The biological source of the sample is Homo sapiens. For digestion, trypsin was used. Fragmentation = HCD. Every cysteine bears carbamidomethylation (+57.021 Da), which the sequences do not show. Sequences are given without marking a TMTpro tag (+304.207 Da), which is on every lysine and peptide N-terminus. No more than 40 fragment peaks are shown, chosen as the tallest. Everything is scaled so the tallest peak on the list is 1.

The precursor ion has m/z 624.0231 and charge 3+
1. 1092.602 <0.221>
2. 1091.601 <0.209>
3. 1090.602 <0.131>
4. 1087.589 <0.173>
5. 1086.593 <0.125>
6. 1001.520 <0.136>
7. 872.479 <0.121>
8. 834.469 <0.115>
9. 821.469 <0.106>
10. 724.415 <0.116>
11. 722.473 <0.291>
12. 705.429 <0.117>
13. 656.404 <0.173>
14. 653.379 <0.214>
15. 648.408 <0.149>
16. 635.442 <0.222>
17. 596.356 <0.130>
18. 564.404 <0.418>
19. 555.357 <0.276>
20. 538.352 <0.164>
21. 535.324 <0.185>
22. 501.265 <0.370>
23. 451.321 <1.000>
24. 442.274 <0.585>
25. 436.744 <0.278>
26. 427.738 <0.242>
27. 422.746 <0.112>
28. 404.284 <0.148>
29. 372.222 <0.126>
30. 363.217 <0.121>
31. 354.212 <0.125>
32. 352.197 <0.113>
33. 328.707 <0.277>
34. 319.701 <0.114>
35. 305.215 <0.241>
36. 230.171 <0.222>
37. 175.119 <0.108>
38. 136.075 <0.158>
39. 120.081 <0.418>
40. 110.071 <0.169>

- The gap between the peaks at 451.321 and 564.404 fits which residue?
  That is a gap of 113.083, so it matches leucine or isoleucine (L/I) (residue mass 113.084).

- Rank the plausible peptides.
  1) HITSEEFSALK (prob. 99%)

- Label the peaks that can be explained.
  m/z 110.071: Imm-H
m/z 120.081: Imm-F
m/z 305.215: intact tag
m/z 319.701: b3-H2O++
m/z 328.707: b3++
m/z 363.217: b4-H2O++
m/z 372.222: b4++
m/z 427.738: b5-H2O++
m/z 436.744: b5++
m/z 442.274: b1
m/z 451.321: y1
m/z 501.265: b6++
m/z 555.357: b2
m/z 564.404: y2
m/z 635.442: y3
m/z 656.404: b3
m/z 722.473: y4
m/z 872.479: b5
m/z 1001.520: b6

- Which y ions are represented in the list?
  y1, y2, y3 and y4.